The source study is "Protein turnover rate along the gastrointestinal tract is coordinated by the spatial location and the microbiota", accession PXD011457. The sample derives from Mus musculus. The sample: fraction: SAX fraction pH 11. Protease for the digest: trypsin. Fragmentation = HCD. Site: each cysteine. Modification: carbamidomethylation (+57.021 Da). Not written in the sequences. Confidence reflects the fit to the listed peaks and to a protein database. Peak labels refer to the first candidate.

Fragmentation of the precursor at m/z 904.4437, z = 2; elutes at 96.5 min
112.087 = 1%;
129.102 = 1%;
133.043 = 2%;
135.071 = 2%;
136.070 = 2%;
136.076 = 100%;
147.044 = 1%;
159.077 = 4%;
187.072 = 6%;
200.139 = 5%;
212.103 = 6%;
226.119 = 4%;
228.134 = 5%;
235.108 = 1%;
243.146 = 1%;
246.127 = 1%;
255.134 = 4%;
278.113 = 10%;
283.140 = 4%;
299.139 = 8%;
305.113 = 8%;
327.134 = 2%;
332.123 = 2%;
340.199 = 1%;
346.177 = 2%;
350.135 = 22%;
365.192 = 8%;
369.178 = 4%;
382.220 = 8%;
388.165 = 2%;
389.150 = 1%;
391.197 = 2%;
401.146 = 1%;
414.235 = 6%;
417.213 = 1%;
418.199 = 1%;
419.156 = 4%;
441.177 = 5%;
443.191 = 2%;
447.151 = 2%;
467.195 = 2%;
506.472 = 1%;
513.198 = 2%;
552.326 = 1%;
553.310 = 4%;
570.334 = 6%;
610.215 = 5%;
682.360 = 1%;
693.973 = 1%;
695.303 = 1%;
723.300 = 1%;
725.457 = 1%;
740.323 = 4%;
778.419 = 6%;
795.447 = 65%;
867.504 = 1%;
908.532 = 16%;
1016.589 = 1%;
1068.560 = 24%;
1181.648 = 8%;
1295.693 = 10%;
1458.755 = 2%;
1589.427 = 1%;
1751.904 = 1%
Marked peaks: 414.24: y4 | 570.33: y5 | 795.45: y7 | 908.53: y8 | 1068.56: y9 | 1181.65: y10 | 1295.69: y11 | 1458.76: y12 | 187.07: b2 | 350.14: b3 | 513.20: b4 | 740.32: b6 | 553.31: y5-NH3 | 778.42: y7-NH3 | 332.12: b3-H2O | 610.22: b5-NH3 | 723.30: b6-NH3 | 159.08: a2 | 200.14: internal NL-CO | 212.10: internal PN | 226.12: internal PQ | 228.13: internal NL | 235.11: internal AY | 278.11: internal YN | 283.14: internal PNA | 299.14: internal YY-CO | 327.13: internal YY | 382.22: internal PQR | 388.17: internal NLC | 391.20: internal YNL | 441.18: internal YYN | 112.09: R-NH3 immonium | 133.04: C(cam) immonium | 136.08: Y immonium
Peptide matches: {"DAYYNLCLPQRPNAL": "confident, 99%"}
Modifications: only the fixed ones
Calculated mass: 1806.8723 Da
Mass error: +0.3 ppm
Explained intensity: 84%
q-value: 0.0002
Protein match: Ufm1-specific protease 2 (Ufsp2, Q99K23)
Taxon: Mus musculus
Precursor neutral mass: 1806.873 Da